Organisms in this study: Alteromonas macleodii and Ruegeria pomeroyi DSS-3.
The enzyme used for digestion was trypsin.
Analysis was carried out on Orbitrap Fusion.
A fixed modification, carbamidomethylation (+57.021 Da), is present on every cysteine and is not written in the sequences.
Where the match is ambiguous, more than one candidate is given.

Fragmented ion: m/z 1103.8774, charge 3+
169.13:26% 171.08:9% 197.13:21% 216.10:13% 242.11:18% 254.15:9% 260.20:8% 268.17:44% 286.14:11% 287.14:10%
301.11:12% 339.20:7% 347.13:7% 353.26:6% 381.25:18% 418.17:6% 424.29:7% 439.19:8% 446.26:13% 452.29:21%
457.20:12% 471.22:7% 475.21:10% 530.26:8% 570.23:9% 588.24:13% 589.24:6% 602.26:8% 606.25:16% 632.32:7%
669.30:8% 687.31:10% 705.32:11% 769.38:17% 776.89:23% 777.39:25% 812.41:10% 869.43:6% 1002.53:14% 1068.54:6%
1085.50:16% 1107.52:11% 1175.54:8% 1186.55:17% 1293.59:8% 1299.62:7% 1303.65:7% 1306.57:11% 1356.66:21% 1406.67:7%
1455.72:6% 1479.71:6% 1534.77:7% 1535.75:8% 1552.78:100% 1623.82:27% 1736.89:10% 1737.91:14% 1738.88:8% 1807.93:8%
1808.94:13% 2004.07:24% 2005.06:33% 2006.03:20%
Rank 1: STASQMVGQDVAMPVALAPVGLTGMQHADGEIK
Estimated probability: 99%
Other possibilities: none
Mods: none
Molecular formula: C140H233N39O47S3
Error: -3.0 ppm
Matched intensity: 78%
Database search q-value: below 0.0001
Protein match: L-lactate dehydrogenase, putative (SPO0813, Q5LV89)
Residues: 60-92
Taxon: Ruegeria pomeroyi
Order not shown by the fragments: S1-Q5, G8-A12, P14-V15, G21-L22, G24-Q26, A28-D29, G30-E31, I32-K33
Fragment assignments:
169.13:26%(internal PV-CO) 171.08:9%(b2-H2O) 197.13:21%(internal PV) 216.10:13%(internal SQ) 242.11:18%(b3-H2O) 254.15:9%(internal PVG) 260.20:8%(y2) 268.17:44%(internal PVA) 286.14:11%(internal DVA) 287.14:10%(internal ASQ)
301.11:12%(internal GQD) 339.20:7%(unassigned) 347.13:7%(unassigned) 353.26:6%(unassigned) 381.25:18%(internal PVAL) 418.17:6%(internal ASQM) 424.29:7%(unassigned) 439.19:8%(unassigned) 446.26:13%(y4) 452.29:21%(internal PVALA)
457.20:12%(b5-H2O) 471.22:7%(unassigned) 475.21:10%(b5) 530.26:8%(unassigned) 570.23:9%(unassigned) 588.24:13%(b6-H2O) 589.24:6%(unassigned) 602.26:8%(unassigned) 606.25:16%(b6) 632.32:7%(y6)
669.30:8%(unassigned) 687.31:10%(b7-H2O) 705.32:11%(b7) 769.38:17%(y7) 776.89:23%(y15(2+)) 777.39:25%(y15(2+) isotope) 812.41:10%(y16(2+)) 869.43:6%(unassigned) 1002.53:14%(y20(2+)) 1068.54:6%(unassigned)
1085.50:16%(y10) 1107.52:11%(unassigned) 1175.54:8%(b12) 1186.55:17%(y11) 1293.59:8%(unassigned) 1299.62:7%(unassigned) 1303.65:7%(unassigned) 1306.57:11%(b13) 1356.66:21%(y13) 1406.67:7%(unassigned)
1455.72:6%(y14) 1479.71:6%(unassigned) 1534.77:7%(y15-H2O) 1535.75:8%(y15-NH3) 1552.78:100%(y15) 1623.82:27%(y16) 1736.89:10%(y17) 1737.91:14%(y17 isotope) 1738.88:8%(unassigned) 1807.93:8%(y18)
1808.94:13%(y18 isotope) 2004.07:24%(y20) 2005.06:33%(unassigned) 2006.03:20%(unassigned)